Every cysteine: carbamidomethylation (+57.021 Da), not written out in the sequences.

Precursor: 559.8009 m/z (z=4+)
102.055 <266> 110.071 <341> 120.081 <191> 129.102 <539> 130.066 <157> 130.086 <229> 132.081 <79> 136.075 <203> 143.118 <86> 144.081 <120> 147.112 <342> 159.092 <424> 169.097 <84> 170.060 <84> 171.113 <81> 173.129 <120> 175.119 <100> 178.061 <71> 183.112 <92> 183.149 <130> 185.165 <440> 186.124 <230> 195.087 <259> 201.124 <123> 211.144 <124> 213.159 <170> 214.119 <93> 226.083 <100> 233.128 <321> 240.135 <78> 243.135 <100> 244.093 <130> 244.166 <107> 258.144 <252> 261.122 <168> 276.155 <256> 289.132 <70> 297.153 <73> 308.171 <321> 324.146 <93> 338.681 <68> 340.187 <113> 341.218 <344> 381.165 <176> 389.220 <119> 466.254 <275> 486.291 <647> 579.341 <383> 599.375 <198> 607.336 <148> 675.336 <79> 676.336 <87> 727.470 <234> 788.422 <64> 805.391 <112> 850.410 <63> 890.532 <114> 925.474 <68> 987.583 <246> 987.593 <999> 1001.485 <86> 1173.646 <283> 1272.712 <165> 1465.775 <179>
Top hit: IGHWINENVADPYKLPIEK - very strong, 99%
Molecular formula: C104H158N26O29; Precursor mass error: +2.5 ppm; Precursor neutral mass: 2235.174 Da; Residues whose order the peaks leave open: I1-G2, W4-I5, N6-E7, A10-D11, P16-I17
Peak identities: 102.055 (imm. E); 110.071 (imm. H); 129.102 (y1-H2O); 130.066 (y2-NH3++); 130.086 (y1-NH3); 136.075 (imm. Y); 143.118 (a2); 147.112 (y1); 159.092 (imm. W); 171.113 (b2); 258.144 (y2-H2O); 276.155 (y2); 308.171 (b3); 340.187 (int(PIE)); 381.165 (int(GHW)); 389.220 (int(PYK)); 486.291 (y4); 579.341 (a5); 599.375 (y5); 607.336 (b5); 727.470 (y6); 850.410 (b7); 890.532 (y7); 987.583 (y8); 1173.646 (y10); 1272.712 (y11)

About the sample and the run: Digestion enzyme: trypsin. The mass spectrometer was Q Exactive. Note that fragments of known charge are reported as if singly charged.